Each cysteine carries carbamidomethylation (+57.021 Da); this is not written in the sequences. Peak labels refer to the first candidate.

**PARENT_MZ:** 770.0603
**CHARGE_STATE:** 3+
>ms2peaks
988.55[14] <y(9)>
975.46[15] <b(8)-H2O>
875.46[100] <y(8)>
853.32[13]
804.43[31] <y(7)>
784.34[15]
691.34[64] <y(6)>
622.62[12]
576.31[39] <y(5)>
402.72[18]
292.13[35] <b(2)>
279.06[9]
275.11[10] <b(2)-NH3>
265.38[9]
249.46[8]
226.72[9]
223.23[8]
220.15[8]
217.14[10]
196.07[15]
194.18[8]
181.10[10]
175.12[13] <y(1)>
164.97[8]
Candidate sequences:
1. YQLEKEDSVEVLAIDNTSVR: 90%
Mods: none | Elemental formula: C99H162N26O37 | Monoisotopic mass: 2307.1594 Da | Precursor mass error: -0.2 ppm | Cleavages seen: 7 of 19 | Source protein: Methylmalonyl-CoA mutase, mitochondrial (Mmut, P16332) | Organism: Mus musculus | Observed mass: 2307.159 Da | Residues the ladder does not order: Y1-Q2, L3-V11, N16-V19

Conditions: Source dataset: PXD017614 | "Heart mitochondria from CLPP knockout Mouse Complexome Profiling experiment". The sample under study is from Mus musculus. Experimental condition: material: heart mitochondria; extract: digitonin, BN-PAGE gel slices. Peptides were produced with trypsin as the protease. Spectra from Q Exactive. Charge deconvolution was applied to those fragments whose charge was readable.